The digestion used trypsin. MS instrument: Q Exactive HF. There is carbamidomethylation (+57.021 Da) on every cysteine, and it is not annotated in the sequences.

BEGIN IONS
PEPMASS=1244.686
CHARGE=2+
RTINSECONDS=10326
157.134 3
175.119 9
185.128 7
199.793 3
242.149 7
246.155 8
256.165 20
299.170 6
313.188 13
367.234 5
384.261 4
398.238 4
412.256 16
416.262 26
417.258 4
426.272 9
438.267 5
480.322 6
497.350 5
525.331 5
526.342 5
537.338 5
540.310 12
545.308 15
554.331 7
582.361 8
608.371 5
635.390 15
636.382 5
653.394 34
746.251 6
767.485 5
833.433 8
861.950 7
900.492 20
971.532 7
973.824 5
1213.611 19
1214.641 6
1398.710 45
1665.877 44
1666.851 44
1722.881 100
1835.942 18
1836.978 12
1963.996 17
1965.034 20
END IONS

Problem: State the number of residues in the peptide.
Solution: Its length is 28 residues.

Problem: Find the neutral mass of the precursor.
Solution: Applying (m/z − 1.00728) × 2 yields 2487.357 Da.

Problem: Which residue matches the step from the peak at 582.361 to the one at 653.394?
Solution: The observed gap, 71.033, agrees with the residue mass of alanine (A), 71.037.

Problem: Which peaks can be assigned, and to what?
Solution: a(2) at 157.134; y(1) at 175.119; b(2) at 185.128; int LGA at 242.149; y(2) at 246.155; b(3) at 256.165; int IGQ at 299.170; a(5) at 384.261; b(5) at 412.256; y(4) at 416.262; b(6) at 525.331; y(5) at 545.308; b(7) at 582.361; b(8)-H2O at 635.390; b(8) at 653.394; y(18)++ at 833.433; y(19)++ at 861.950; y(9) at 900.492; y(10) at 971.532; y(13) at 1213.611; y(15) at 1398.710; y(18) at 1665.877; y(19) at 1722.881; y(20) at 1835.942; y(22) at 1963.996

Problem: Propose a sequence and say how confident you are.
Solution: ALAVGLGAIGPGIGQGNAAGQAVEGIAR
Chance of being right: 99%

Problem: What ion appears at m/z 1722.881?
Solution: The signal at m/z 1722.881 corresponds to y(19), namely the last 19 residues (GPGIGQGNAAGQAVEGIAR), charge 1+.

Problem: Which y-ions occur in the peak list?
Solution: y1, y2, y4, y5, y9, y10, y13, y15, y18, y19, y20 and y22.

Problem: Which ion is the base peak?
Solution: The peak at m/z 1722.881 is the ion y(19), which here means the last 19 residues (GPGIGQGNAAGQAVEGIAR), charge 1+.

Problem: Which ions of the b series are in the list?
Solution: b2, b3, b5, b6, b7 and b8.